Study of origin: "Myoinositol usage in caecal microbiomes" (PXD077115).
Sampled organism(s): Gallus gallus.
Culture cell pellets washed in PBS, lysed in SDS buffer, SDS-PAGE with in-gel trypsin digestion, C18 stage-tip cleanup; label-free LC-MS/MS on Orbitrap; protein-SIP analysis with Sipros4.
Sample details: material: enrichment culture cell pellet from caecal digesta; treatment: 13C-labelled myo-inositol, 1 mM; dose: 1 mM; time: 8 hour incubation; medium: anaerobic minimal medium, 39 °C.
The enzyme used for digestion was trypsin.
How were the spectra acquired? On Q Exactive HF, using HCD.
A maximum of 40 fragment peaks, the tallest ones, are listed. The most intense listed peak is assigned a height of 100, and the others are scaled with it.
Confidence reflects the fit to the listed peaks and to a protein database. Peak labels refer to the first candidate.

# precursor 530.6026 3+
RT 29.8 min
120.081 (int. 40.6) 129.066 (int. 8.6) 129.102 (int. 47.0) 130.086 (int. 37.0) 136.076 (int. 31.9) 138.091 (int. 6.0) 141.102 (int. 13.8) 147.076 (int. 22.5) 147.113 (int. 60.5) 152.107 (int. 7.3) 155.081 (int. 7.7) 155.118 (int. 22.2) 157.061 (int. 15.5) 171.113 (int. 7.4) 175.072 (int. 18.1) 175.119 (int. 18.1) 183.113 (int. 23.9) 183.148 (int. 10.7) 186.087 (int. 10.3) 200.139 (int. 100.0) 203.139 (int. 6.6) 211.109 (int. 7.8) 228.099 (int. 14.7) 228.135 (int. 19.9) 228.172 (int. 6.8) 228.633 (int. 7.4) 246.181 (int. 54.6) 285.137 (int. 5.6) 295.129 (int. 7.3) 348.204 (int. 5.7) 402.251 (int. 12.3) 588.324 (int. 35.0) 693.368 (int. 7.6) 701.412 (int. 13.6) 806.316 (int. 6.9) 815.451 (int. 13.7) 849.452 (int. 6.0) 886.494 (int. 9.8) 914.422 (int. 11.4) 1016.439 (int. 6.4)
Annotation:
  120.08 imm F
  129.10 y1-H2O
  130.09 y1-NH3
  136.08 imm Y
  147.11 y1
  200.14 a2
  211.11 b2-NH3
  228.14 b2
  228.17 y2-H2O
  246.18 y2
  285.14 int. HF
  348.20 int. PLH
  914.42 y7
What it could be:
1. NLTPLHFENYDVK - 0.90
Modified residues: none | Theoretical neutral mass: 1588.7886 Da | Mass error: -1.6 ppm | Matched intensity: 56% | Bond coverage: 4 of 12 | Taxon: Gallus gallus | Precursor neutral mass: 1588.786 Da